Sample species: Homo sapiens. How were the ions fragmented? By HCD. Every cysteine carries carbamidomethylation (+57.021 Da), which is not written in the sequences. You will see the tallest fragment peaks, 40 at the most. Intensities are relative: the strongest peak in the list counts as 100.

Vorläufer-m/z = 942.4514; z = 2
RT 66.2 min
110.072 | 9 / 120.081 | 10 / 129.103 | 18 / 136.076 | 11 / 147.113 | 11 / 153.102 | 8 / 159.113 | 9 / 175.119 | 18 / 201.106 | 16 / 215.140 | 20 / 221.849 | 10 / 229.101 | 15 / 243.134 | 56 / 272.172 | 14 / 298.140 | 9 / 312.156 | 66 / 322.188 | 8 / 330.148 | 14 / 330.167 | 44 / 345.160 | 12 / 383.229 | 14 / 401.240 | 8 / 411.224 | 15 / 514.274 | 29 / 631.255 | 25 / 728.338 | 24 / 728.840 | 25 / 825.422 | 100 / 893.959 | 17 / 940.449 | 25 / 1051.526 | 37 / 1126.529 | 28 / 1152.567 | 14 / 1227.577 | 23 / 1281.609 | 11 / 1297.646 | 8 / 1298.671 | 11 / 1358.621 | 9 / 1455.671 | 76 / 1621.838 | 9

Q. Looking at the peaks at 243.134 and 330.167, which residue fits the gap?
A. The spacing of 87.033 matches serine (S), whose residue mass is 87.032.

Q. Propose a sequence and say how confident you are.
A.
#1 LESVPMTWDPVDQNPR, 0.99

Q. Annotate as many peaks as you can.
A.
175.119: y(1)
201.106: int(PM-CO)
215.140: a(2)
229.101: int(PM)
243.134: b(2)
272.172: y(2)
312.156: b(3)-H2O
330.148: int(PMT)
330.167: b(3)
411.224: b(4)-H2O
514.274: y(4)
631.255: int(PMTWD)
728.338: y(12)²⁺
728.840: y(12)²⁺+i
825.422: y(7)
940.449: y(8)
1126.529: y(9)
1227.577: y(10)
1358.621: y(11)
1455.671: y(12)

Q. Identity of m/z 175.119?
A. The identity of the m/z 175.119 peak is y(1): the last residue (R), charge 1+.

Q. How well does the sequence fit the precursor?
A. The mass error is -0.1 ppm, as the calculated m/z is 942.4515.

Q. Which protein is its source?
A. Helicase MOV-10 (MOV10, Q9HCE1), residues 360 to 375.